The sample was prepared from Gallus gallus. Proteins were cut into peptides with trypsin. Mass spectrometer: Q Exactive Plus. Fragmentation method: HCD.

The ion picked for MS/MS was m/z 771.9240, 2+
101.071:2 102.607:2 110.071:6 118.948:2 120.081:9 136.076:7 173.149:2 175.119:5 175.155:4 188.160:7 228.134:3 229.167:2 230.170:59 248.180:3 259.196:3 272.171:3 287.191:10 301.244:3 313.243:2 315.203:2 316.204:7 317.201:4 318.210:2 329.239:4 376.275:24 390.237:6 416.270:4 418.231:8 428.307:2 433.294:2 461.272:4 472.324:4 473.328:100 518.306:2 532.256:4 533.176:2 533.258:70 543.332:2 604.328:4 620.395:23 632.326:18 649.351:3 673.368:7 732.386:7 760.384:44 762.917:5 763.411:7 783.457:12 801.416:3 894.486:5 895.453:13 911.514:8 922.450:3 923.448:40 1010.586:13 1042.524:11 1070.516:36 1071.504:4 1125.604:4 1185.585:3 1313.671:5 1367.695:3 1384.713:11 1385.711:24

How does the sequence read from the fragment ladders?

The precursor is at m/z 771.9240, its charge is 2+, and its neutral mass is 1541.833 Da.

y series, reading in from the C-terminus, initial value water plus a proton (19.018):
y1 376.275: +357.257 = K(+229.16)
y2 473.328: +97.053 = P
y3 620.395: +147.067 = F
y4 783.457: +163.062 = Y
y5 911.514: +128.057 = Q
y6 1010.586: +99.072 = V
y7 1125.604: +115.018 = D
MH+ exceeds the last y ion by 417.24, corresponding to possibly G + M, or S + T, after taking off the terminal +229.16 (order not shown)

b fragments, read from the N-terminus, starting with one proton (1.007):
b1 287.191: +286.184 = G with the terminal +229.16
b2 418.231: +131.040 = M
b3 533.258: +115.027 = D
b4 632.326: +99.068 = V
b5 760.384: +128.058 = Q
b6 923.448: +163.064 = Y
b7 1070.516: +147.068 = F
Last b ion to MH+ minus water: 454.31 = possibly K(+229.16) + P (order not shown)

Matched to (tmt)-GMDVQYFPK(tmt), 1541.832 Da calc.

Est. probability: 0.99
Assignments: {"imm Q": 101.071, "imm F": 120.081, "imm Y": 136.076, "int(VQ)": 228.134, "intact tag": 230.170, "a1": 259.196, "b1": 287.191, "y1": 376.275, "a2": 390.237, "b2": 418.231, "y2": 473.328, "b3": 533.258, "a4": 604.328, "y3": 620.395, "b4": 632.326, "a5": 732.386, "b5": 760.384, "prec-H2O^2+": 762.917, "prec-NH3^2+": 763.411, "y4": 783.457, "y5-NH3": 894.486, "a6": 895.453, "y5": 911.514, "b6": 923.448, "y6": 1010.586, "a7": 1042.524, "b7": 1070.516, "y7": 1125.604}